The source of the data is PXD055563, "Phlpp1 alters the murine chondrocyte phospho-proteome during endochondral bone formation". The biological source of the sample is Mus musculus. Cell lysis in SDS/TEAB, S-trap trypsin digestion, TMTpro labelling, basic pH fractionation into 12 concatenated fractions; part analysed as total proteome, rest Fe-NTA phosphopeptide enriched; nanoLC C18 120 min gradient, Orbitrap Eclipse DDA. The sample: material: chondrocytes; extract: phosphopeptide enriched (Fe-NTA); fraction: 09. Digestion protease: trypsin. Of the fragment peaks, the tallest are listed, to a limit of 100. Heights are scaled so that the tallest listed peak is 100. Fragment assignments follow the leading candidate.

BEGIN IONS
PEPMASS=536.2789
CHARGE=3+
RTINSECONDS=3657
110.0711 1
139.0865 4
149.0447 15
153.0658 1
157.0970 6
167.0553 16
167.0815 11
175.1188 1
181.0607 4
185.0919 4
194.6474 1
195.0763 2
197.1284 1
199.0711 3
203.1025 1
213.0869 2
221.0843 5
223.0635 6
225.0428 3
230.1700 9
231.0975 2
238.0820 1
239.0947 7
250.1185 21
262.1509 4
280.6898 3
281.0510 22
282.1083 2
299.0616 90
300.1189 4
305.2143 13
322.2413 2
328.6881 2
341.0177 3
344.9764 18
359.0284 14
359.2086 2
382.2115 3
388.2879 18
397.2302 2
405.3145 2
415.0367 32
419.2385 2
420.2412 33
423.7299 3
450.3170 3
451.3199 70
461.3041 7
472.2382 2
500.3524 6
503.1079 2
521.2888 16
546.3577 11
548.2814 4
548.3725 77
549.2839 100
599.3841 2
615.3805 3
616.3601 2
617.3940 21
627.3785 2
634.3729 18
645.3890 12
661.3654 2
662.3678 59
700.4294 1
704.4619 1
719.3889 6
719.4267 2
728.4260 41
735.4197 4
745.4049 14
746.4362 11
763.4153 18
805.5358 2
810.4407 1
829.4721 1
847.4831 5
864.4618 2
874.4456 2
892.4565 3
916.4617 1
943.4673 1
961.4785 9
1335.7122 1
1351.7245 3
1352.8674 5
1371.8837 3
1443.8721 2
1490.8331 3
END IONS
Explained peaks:
  451.32 y1 +K(+304.21)
  548.37 y2 +P
  420.24 b1 +(+304.21)-D
  549.28 b2 +E
  662.37 b3 +L
  763.42 b4 +T
  892.46 b5 +E
  617.39 y3-H3PO4
  746.44 y4-H3PO4
  847.48 y5-H3PO4
  745.40 b4-H2O
  874.45 b5-H2O
  961.48 b6-H3PO4
  521.29 a2
  634.37 a3
  735.42 a4
  864.46 a5
  203.10 internal-TE-CO
  213.09 internal-TE-H2O
  231.10 internal-TE
  305.21 whole tag
Matches: {"(+304.21)-DELTES(+79.97)PK(+304.21)": "99%"}
Modifications: a TMTpro tag on the N-terminus, phosphorylation on S6 and a TMTpro tag on K8 | Formula: C54[13C]14H114N11[15N]4O26P | Theoretical neutral mass: 1605.8148 Da | Bond coverage: 7 of 7 | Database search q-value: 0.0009 | Precursor neutral mass: 1605.815 Da | Residues whose order the peaks leave open: none